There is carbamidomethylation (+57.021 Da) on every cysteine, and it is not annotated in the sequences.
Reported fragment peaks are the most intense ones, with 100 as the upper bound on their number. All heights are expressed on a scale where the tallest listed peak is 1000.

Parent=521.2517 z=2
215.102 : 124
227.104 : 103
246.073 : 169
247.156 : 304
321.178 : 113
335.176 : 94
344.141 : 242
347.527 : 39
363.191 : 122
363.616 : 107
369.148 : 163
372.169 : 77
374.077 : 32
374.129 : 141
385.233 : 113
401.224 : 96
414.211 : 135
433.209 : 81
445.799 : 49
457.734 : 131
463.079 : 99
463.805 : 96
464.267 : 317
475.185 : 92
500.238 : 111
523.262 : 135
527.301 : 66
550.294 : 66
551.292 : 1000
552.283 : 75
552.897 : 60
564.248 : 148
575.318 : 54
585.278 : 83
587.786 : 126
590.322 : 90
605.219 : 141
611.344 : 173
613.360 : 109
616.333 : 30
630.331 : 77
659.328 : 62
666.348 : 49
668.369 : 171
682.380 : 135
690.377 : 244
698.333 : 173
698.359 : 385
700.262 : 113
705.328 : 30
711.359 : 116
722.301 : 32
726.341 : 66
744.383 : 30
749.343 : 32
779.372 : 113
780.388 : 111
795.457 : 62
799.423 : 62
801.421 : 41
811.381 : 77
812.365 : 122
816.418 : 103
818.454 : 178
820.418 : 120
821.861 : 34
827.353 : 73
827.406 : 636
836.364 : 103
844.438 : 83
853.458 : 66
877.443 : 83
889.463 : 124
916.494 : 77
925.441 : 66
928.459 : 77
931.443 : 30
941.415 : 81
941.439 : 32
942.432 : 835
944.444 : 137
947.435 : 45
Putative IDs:
  VDEFSAFAR (very strong)
Modified residues: none
Formula: C47H68N12O15
Calculated monoisotopic mass: 1040.4927 Da
Precursor error: -3.7 ppm
Matched intensity: 34%
Protein's organism: Caulobacter vibrioides
Neutral mass: 1040.489 Da
Cleavage: one end was not made by the enzyme
Residues whose order the peaks leave open: A6-R9
Peak annotations: b2+ = 215.102, b3+ = 344.141, y7++ = 414.211, y4+ = 464.267, y5+ = 551.292, y6+ = 698.359, y7+ = 827.406, y8+ = 942.432

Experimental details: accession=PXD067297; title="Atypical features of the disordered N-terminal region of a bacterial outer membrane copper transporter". Sample source (organism): Caulobacter vibrioides NA1000. Recorded for this sample: strain: NA1000; medium: PYE. Digestion of the proteins employed trypsin. The spectra were recorded on timsTOF Pro.